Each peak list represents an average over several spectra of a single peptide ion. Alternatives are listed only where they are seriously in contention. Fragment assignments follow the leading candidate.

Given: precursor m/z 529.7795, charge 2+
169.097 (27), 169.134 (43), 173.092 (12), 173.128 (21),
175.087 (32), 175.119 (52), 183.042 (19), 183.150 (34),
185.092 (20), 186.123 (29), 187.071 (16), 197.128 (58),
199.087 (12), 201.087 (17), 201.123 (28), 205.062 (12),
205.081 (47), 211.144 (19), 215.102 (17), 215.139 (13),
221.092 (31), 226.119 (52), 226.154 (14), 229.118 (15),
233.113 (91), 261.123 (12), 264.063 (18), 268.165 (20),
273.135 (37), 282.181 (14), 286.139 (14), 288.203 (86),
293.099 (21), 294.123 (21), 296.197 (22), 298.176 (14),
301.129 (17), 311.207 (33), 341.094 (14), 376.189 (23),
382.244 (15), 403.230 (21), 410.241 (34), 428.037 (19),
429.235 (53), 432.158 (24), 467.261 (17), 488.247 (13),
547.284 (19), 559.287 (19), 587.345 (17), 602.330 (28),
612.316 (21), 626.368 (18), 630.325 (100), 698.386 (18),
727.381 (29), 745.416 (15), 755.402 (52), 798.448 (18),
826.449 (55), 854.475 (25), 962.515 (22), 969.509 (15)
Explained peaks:
630.325 → b7
233.113 → y2
826.449 → b9
429.235 → y4
226.119 → b3
410.241 → b5
727.381 → b8
602.330 → a7
296.197 → int(PVV)
612.316 → b7-H2O
268.165 → int(GPL)
798.448 → a9
215.102 → y2-H2O
467.261 → b6
969.509 → y10-H2O
382.244 → a5
282.181 → int(PLA)
Interpretation: AGPLAGYPVVD
P(correct): 0.99
Could also be: n/a
Modified residues: none; Molecular formula: C49H75N11O15; From protein: Elongation factor G (fusA, P0A6M8); Protein positions: 563-573; Order not fixed by the main ion series: A1-P3, L4-A5, V10-D11

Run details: Species: Escherichia coli. The data were collected using HCD fragmentation.